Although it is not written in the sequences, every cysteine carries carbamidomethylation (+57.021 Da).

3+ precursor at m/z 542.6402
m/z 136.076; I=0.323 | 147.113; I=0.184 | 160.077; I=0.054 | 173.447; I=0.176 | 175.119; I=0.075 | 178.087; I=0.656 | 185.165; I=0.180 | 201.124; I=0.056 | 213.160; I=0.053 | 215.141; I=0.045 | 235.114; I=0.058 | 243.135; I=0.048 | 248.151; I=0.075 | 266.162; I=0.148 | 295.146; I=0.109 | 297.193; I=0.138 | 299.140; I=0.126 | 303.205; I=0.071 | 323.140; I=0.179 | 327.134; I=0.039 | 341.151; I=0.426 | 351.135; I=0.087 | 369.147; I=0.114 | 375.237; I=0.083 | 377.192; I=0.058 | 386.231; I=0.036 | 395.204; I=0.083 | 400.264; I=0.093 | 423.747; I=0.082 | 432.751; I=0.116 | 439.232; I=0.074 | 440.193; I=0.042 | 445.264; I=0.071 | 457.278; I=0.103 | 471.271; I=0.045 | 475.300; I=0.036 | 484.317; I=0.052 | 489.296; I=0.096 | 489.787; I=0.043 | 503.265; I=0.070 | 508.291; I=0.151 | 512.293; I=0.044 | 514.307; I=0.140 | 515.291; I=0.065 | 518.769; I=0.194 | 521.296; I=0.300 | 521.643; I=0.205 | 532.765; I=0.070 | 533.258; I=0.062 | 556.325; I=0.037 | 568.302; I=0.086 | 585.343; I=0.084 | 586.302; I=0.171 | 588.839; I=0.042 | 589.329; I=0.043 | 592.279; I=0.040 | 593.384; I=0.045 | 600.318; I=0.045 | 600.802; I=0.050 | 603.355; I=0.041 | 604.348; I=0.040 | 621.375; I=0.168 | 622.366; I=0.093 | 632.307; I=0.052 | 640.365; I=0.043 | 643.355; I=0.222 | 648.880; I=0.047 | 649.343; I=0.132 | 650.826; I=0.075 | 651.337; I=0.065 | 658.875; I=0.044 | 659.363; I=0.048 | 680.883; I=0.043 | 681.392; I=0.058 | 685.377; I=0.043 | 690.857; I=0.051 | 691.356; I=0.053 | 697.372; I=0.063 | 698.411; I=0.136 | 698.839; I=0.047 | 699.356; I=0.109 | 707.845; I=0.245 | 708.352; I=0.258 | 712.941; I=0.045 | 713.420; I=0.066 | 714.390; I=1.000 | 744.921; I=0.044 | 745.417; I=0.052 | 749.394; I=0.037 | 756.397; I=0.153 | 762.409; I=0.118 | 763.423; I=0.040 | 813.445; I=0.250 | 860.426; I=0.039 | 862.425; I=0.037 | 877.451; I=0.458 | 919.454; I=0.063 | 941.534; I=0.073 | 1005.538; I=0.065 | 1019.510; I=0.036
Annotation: {"y(1)+": 147.113, "y(3)+": 303.205, "y(6)+": 649.343, "y(7)+": 762.409, "y(8)+": 877.451, "y(8)++": 439.232, "y(9)+": 1005.538, "y(9)++": 503.265, "y(12)++": 680.883, "y(13)++": 744.921, "b(2)+": 266.162, "b(3)+": 395.204, "b(4)+": 508.291, "b(5)+": 621.375, "b(6)++": 375.237, "b(7)++": 432.751, "b(8)++": 489.296, "b(10)++": 588.839, "b(12)++": 690.857, "y(5)-CH4SO+": 457.278, "y(6)-NH3+": 632.307, "y(8)-CH4SO+": 813.445, "y(8)-NH3+": 860.426, "y(12)-CH4SO++": 648.880, "b(2)-H2O+": 248.151, "b(3)-H2O+": 377.192, "b(5)-H2O+": 603.355, "b(5)-NH3+": 604.348, "b(7)-H2O++": 423.747, "int KELI": 484.317, "b(12)++ iso1": 691.356, "y(13)++ iso1": 745.417}
Possible sequences:
1. HKELIKDLQAM(ox)GVK - 99%
PTMs: oxidation on M11
Molecular formula: C71H124N20O21S
Theoretical neutral mass: 1624.8971 Da
Precursor error: +1.0 ppm
Cleavages seen: 12 of 13
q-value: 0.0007
Source protein: Fructose-1,6-bisphosphatase (glpX, D5RCD7)
Neutral mass: 1624.899 Da
Order not shown by the fragments: Q9-A10

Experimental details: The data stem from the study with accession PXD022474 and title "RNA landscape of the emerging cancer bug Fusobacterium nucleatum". Sampled organism(s): Fusobacterium nucleatum subsp. nucleatum ATCC 23726. Proteins were subjected to digestion with trypsin. Instrument: Orbitrap Fusion (fragmentation by HCD).